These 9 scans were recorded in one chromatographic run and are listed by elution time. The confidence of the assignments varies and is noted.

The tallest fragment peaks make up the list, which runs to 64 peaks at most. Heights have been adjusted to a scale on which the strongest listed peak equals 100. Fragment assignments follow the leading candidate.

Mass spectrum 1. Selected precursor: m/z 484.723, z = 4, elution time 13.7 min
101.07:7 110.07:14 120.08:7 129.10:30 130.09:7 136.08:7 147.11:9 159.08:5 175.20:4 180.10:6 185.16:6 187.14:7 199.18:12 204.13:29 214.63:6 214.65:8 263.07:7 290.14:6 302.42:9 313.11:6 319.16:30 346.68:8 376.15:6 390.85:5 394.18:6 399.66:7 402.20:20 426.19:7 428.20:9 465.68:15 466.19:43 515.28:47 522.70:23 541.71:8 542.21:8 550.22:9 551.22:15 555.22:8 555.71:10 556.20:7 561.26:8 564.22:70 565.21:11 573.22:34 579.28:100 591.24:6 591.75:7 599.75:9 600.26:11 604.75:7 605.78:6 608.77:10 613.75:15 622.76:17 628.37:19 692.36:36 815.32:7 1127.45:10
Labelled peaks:
- 147.11: y1 +K
- 204.13: y2 +G
- 319.16: y3 +D
- 466.19: y4 +M(ox)
- 579.28: y5 +L
- 290.14: y5^2+
- 692.36: y6 +I
- 346.68: y6^2+
- 426.19: b3 +KC(cam)H
- 815.32: b6 +TC(cam)Q
- 465.68: b7^2+ +N(deam)
- 522.70: b9^2+ +GG
- 573.22: b10^2+ +T
- 622.76: b11^2+ +V
- 129.10: y1-18
- 130.09: y1-17
- 402.20: y4-64
- 515.28: y5-64
- 628.37: y6-64
- 399.66: b6-17^2+
- 564.22: b10-18^2+
- 613.75: b11-18^2+
- 263.07: int(M(ox)D)
- 376.15: int(LM(ox)D)
- 101.07: Imm-Q
- 110.07: Imm-H
Rank 1: KC(cam)HTC(cam)QN(deam)GGTVILM(ox)DGK
Conf.: 0.95
Also possible: nothing close

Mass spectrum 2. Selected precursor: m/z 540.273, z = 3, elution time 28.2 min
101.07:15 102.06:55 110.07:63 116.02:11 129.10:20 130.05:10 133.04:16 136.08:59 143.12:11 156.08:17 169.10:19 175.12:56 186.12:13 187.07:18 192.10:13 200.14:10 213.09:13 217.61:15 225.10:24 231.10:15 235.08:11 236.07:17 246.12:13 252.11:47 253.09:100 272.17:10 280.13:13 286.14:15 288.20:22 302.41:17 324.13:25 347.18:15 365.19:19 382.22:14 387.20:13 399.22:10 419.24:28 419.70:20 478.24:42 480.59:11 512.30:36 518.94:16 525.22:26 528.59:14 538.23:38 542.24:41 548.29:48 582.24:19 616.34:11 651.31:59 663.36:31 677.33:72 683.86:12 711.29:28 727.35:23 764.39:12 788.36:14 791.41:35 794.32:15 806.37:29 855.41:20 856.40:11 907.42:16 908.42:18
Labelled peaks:
- 175.12: y1 +R
- 542.24: y4 +GYM(ox)
- 727.35: y5 +K(cam)
- 855.41: y6 +Q
- 683.86: y11^2+
- 253.09: b2 +DH
- 324.13: b3 +A
- 538.23: b5 +VD
- 651.31: b6 +L
- 764.39: b7 +I
- 478.24: y4-64
- 663.36: y5-64
- 791.41: y6-64
- 419.70: y6-17^2+
- 235.08: b2-18
- 225.10: a2
- 518.94: precursor-64^3+
- 286.14: int(AVD)
- 399.22: int(AVDL)
- 101.07: Imm-Q
- 110.07: Imm-H
- 136.08: Imm-Y
Rank 1: DHAVDLIQK(cam)GYM(ox)R
Conf.: 0.75
Also possible: nothing close

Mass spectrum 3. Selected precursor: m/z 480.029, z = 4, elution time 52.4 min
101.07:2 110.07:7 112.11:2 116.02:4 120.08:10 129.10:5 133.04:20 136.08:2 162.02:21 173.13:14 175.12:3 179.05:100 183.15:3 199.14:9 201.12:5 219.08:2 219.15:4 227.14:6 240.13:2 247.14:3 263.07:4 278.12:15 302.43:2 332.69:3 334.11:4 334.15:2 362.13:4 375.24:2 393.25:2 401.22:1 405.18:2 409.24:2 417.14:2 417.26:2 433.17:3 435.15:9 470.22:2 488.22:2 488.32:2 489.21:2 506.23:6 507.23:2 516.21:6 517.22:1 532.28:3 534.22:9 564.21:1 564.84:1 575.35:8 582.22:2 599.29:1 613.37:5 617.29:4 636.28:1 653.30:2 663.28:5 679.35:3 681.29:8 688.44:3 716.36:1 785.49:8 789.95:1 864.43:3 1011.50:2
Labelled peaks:
- 175.12: y1 +R
- 375.24: y3 +TV
- 488.32: y4 +I
- 575.35: y5 +S
- 688.44: y6 +L
- 785.49: y7 +P
- 393.25: y7^2+
- 564.84: y10^2+ +SQK
- 613.37: y11^2+ +P
- 409.24: y11^3+
- 227.14: b2 +(+26)-LS
- 112.11: a1
- 199.14: a2
- 101.07: Imm-Q
- 110.07: Imm-H
Rank 1: (+26)-LSINTHPSQKPLSITVR
Conf.: 0.65
Also possible: nothing close

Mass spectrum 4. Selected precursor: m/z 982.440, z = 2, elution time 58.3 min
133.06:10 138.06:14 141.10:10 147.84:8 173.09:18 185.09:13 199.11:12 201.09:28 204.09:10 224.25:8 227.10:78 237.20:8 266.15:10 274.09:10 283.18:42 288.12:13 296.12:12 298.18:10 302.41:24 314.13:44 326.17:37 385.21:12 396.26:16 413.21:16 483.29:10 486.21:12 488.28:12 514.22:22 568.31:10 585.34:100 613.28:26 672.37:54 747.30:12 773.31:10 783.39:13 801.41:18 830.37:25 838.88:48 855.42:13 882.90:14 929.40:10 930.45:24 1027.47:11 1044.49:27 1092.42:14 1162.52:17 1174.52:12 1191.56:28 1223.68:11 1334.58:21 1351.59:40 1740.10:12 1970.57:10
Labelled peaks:
- 133.06: y1 +N
- 488.28: y4 +K(cam)IG
- 585.34: y5 +P
- 672.37: y6 +S
- 801.41: y7 +E
- 930.45: y8 +E
- 1044.49: y9 +N
- 1191.56: y10 +F
- 1351.59: y11 +C(cam)
- 838.88: y14^2+ +PEV
- 201.09: b2 +AE
- 288.12: b3 +S
- 514.22: b5 +PE
- 613.28: b6 +V
- 773.31: b7 +C(cam)
- 568.31: y5-17
- 1027.47: y9-17
- 1334.58: y11-17
- 830.37: y14-17^2+
- 173.09: a2
- 185.09: int(SP)
- 199.11: int(PE-28)
- 227.10: int(PE)
- 283.18: int(PK(cam))
- 296.12: int(ESP-18)
- 314.13: int(ESP)
- 326.17: int(PEV)
- 396.26: int(PK(cam)I)
- 413.21: int(SPEV)
- 483.29: int(SPK(cam)I)
Rank 1: AESPEVC(cam)FNEESPK(cam)IGN
Conf.: 0.70
Also possible: nothing close

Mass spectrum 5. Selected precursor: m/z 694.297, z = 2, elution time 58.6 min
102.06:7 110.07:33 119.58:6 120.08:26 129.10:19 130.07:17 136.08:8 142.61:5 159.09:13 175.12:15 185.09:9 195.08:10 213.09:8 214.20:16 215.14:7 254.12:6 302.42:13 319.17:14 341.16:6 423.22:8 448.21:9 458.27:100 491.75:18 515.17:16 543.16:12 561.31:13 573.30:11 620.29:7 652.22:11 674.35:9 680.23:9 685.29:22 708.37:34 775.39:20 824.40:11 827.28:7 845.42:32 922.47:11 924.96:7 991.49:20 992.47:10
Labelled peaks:
- 175.12: y1 +R
- 319.17: y3 +GS
- 448.21: y4 +E
- 561.31: y5 +L
- 708.37: y6 +F
- 845.42: y7 +H
- 423.22: y7^2+
- 491.75: y8^2+ +H
- 543.16: b4
- 680.23: b5 +H
- 827.28: b6 +F
- 515.17: a4
- 685.29: precursor-18^2+
- 102.06: Imm-E
- 110.07: Imm-H
- 120.08: Imm-F
Rank 1: C(pyrocam)FDHHFLEGSR
Conf.: 0.70
Also possible: nothing close

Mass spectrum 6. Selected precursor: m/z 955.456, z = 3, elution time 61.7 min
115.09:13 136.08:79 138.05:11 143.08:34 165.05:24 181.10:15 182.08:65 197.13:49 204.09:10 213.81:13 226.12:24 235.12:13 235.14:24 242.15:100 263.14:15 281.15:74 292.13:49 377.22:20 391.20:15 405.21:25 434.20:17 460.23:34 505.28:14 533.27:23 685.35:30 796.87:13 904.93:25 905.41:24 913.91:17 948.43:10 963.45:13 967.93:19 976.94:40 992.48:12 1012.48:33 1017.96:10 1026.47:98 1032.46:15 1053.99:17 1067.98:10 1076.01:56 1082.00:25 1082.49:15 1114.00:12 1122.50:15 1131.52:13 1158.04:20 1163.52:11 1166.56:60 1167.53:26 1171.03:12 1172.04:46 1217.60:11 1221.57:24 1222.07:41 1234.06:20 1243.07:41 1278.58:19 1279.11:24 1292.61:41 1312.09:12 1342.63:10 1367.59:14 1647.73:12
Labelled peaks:
- 182.08: y1 +Y
- 281.15: y2 +V
- 1647.73: y15
- 1053.99: y19^2+
- 1166.56: y21^2+ +PQ
- 1312.09: y23^2+ +YQ
- 143.08: b2 +AA
- 242.15: b3 +V
- 405.21: b4 +Y
- 533.27: b5 +Q
- 992.48: b9
- 1217.60: b11 +PQ
- 1171.03: b21^2+
- 1243.07: b23^2+ +SG
- 1292.61: b24^2+ +V
- 263.14: y2-18
- 1158.04: y21-17^2+
- 1221.57: y22-18^2+
- 1222.07: y22-17^2+
- 1234.06: b23-18^2+
- 115.09: a2
- 377.22: a4
- 505.28: a5
- 226.12: int(QP)
- 235.12: int(PH)
- 292.13: int(YQ)
- 391.20: int(VYQ)
- 460.23: int(PQPH)
- 685.35: int(PQPHPQ)
- 136.08: Imm-Y
Rank 1: AAVYQPQPHPQPPPYGHC(cam)VTDSGVVY
Conf.: 0.90
Also possible: nothing close

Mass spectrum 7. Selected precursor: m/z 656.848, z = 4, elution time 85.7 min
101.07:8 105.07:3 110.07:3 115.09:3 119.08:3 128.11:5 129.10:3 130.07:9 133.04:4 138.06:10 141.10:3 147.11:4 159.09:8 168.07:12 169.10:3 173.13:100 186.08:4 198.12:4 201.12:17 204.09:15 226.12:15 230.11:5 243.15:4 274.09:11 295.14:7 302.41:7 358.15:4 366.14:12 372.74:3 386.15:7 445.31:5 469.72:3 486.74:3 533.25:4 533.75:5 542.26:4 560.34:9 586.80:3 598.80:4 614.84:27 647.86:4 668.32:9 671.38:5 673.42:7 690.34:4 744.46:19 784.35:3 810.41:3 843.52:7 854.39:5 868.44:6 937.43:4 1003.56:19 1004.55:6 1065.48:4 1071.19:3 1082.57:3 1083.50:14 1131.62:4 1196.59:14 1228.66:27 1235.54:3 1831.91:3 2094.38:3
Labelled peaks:
- 147.11: y1 +K
- 445.31: y3 +K(cam)L
- 560.34: y4 +D
- 673.42: y5 +I
- 744.46: y6 +A
- 843.52: y7 +V
- 1003.56: y8 +C(cam)
- 1131.62: y9 +Q
- 1228.66: y10 +P
- 614.84: y10^2+
- 671.38: y11^2+ +L
- 201.12: b2 +SI
- 868.44: b8
- 129.10: y1-18
- 690.34: b12-17^2+
- 173.13: a2
- 198.12: int(PQ-28)
- 226.12: int(PQ)
- 230.11: int(TQ)
- 386.15: int(PQC(cam))
- 101.07: Imm-Q
- 110.07: Imm-H
- 133.04: Imm-C(cam)
- 159.09: Imm-W
Rank 1: SITC(cam)IHGVWTQLPQC(cam)VAIDK(cam)LK
Conf.: 0.75
Also possible: nothing close

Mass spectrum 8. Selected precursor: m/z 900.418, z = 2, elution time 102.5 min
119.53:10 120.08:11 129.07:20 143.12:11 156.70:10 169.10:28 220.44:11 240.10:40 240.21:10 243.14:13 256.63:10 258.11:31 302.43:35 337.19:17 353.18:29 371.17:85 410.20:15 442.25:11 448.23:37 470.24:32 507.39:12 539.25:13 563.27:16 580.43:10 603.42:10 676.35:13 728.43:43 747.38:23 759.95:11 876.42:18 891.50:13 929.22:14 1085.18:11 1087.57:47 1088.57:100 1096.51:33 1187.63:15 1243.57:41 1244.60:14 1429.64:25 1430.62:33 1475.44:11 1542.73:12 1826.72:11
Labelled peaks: none
Rank 1: no confident match

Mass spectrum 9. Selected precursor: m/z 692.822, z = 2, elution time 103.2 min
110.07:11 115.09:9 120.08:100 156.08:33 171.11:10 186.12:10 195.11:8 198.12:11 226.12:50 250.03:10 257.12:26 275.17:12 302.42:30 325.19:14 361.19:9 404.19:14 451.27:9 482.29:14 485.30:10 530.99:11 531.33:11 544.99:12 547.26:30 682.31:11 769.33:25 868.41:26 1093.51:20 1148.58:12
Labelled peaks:
- 156.08: y1 +H
- 257.12: y2 +T
- 404.19: y3 +F
- 682.31: y5 +MF
- 769.33: y6 +S
- 868.41: y7 +V
- 1093.51: y9 +PQ
- 547.26: y9^2+
- 198.12: int(PQ-28)
- 226.12: int(PQ)
- 325.19: int(PQV)
- 110.07: Imm-H
- 120.08: Imm-F
Rank 1: SGFPQVSMFFTH
Conf.: 0.99
Also possible: nothing close

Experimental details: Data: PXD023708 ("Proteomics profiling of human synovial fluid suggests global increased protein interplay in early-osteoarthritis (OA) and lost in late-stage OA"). Species sampled: Homo sapiens. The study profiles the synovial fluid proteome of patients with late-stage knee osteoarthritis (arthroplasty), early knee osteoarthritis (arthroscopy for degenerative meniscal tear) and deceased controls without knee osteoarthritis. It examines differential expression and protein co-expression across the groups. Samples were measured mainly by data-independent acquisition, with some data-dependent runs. Sample conditions: material: synovial fluid; clinical group: knee osteoarthritis. The digesting enzyme was trypsin. Mass spectrometer Q Exactive HF-X, fragmentation HCD.